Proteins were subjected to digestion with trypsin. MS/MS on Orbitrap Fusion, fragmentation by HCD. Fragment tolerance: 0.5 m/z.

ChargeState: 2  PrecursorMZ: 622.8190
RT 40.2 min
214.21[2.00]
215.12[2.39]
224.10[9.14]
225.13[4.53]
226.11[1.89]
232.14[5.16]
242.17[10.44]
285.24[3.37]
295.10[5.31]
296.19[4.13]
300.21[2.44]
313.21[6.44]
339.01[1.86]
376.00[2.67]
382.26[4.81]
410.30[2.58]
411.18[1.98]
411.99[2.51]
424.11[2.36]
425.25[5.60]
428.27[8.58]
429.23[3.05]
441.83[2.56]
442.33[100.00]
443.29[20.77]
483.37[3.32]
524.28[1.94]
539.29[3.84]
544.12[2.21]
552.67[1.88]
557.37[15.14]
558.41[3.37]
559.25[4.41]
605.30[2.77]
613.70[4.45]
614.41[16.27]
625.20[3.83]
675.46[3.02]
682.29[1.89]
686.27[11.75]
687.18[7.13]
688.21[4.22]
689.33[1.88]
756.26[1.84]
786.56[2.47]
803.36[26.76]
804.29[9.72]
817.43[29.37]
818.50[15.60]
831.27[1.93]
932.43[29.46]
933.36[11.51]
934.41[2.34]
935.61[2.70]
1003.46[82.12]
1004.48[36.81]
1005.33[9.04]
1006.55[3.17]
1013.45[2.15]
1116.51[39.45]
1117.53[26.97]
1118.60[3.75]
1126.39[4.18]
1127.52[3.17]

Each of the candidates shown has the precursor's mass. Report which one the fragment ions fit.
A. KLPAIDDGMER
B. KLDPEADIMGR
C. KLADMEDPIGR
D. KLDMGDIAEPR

C
Tally of matched b and y ions: 6 for A, 8 for B, 15 for C and 4 for D.

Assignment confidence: almost certain
Explained peaks: 215.12 -> y2-NH3, 224.10 -> b2-H2O, 232.14 -> y2, 242.17 -> b2, 285.24 -> a3, 313.21 -> b3, 410.30 -> b4-H2O, 425.25 -> y4-NH3, 428.27 -> b4, 429.23 -> b4+i, 442.33 -> y4, 443.29 -> y4+i, 539.29 -> y5-H2O, 557.37 -> y5, 558.41 -> y5+i, 559.25 -> b5, 686.27 -> y6, 803.36 -> b7, 804.29 -> b7+i, 817.43 -> y7, 818.50 -> y7+i, 932.43 -> y8, 933.36 -> y8+i, 1003.46 -> y9, 1004.48 -> y9+i, 1013.45 -> b9, 1116.51 -> y10, 1117.53 -> y10+i